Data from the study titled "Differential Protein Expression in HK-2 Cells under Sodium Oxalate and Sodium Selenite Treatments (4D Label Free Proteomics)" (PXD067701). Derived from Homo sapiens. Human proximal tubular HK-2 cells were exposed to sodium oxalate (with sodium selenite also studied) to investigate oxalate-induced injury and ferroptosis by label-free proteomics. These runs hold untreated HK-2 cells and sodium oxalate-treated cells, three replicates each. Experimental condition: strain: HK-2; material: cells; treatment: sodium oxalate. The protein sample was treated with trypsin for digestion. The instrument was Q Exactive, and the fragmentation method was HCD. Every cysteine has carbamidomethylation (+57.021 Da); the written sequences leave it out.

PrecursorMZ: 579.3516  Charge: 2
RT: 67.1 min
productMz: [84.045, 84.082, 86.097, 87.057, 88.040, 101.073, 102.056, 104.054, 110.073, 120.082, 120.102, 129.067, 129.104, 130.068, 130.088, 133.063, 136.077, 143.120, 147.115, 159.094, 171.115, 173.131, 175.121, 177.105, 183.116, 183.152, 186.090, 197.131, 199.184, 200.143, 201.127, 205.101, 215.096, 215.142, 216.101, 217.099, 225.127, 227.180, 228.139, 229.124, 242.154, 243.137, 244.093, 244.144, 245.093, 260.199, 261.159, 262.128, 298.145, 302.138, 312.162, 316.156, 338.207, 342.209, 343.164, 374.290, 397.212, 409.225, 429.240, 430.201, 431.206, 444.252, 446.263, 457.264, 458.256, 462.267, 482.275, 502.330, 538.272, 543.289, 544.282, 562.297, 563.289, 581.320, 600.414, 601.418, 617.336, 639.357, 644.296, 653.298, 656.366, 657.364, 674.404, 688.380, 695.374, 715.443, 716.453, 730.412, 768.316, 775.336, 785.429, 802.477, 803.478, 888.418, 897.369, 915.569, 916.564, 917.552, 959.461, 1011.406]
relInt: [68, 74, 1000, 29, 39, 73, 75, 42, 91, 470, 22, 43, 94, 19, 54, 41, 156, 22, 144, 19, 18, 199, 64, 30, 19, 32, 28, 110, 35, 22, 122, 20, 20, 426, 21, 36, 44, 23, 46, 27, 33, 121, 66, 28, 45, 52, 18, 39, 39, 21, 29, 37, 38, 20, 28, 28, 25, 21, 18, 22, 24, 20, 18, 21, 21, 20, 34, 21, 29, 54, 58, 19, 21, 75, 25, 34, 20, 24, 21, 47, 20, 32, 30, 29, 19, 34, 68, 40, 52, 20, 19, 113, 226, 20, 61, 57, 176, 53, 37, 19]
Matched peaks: 147.12 -> y1 +K, 260.20 -> y2 +I, 600.41 -> y5 +VQL, 715.44 -> y6 +D, 802.48 -> y7 +S, 915.57 -> y8 +L, 243.14 -> b2 +EI, 129.10 -> y1-H2O, 130.09 -> y1-NH3, 225.13 -> b2-H2O, 102.06 -> a1, 215.14 -> a2, 298.15 -> int. LSD-H2O, 302.14 -> int. SDV, 316.16 -> int. LSD, 343.16 -> int. DVQ, 429.24 -> int. ILSD, 430.20 -> int. SDVQ, 84.05 -> imm E-H2O, 84.08 -> imm K-NH3, 86.10 -> imm L/I, 88.04 -> imm D, 101.07 -> imm Q
Peptide call: EILSDVQLIK
How sure: 0.85
Molecular formula: C52H92N12O17
Theoretical neutral mass: 1156.6703 Da
Bonds covered: 6 of 9
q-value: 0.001
Termini: one end was not made by the enzyme
Stretches of unproven order: E1-I2, V6-L8